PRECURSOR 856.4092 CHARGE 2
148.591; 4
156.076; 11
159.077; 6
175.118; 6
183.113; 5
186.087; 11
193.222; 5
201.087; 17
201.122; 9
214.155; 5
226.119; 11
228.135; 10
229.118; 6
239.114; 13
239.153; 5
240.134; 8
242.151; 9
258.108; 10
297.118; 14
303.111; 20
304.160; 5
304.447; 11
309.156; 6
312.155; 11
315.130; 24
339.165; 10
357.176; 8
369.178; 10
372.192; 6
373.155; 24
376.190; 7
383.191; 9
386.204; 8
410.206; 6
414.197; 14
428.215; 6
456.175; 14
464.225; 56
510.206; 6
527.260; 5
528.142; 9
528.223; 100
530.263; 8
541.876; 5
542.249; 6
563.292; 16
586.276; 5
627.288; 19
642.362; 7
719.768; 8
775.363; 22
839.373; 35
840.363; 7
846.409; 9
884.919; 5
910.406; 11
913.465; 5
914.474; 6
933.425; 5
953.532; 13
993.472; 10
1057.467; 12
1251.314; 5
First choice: GGAEVQIFAPDVPQM[Oxidation]H (99%)
Modified residues: oxidation on M15 | Error: +0.2 ppm | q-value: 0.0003 | Source protein: Glutamine amidotransferase-like class 1 domain-containing protein 3, mitochondrial (GATD3, P0DPI2) | Residues: 73-88 | Taxon: Homo sapiens | Observed mass: 1710.804 Da | Cleavage: one end was not made by the enzyme
Fragment matches: 156.076 y1 | 303.111 y2 | 528.223 y4 | 627.288 y5 | 839.373 y7 | 910.406 y8 | 1057.467 y9 | 186.087 b3 | 315.130 b4 | 414.197 b5 | 542.249 b6 | 239.114 y2-64 | 464.225 y4-64 | 563.292 y5-64 | 846.409 y8-64 | 993.472 y9-64 | 297.118 b4-18 | 386.204 a5 | 258.108 int. GAE | 312.155 int. PDV | 339.165 int. EVQ-18 | 357.176 int. EVQ | 373.155 int. PQM[Oxidation] | 383.191 int. APDV | 428.215 int. AEVQ

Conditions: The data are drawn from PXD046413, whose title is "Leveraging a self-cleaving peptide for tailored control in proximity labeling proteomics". Biological source: Homo sapiens. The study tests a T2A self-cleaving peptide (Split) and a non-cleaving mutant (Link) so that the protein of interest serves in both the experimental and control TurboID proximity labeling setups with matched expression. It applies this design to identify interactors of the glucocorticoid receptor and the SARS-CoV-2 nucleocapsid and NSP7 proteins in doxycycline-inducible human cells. Proteolytic enzyme: trypsin. Acquisition instrument: Q Exactive HF. The peak lists were processed by MaxQuant, which moves fragments of known charge to their 1+ m/z.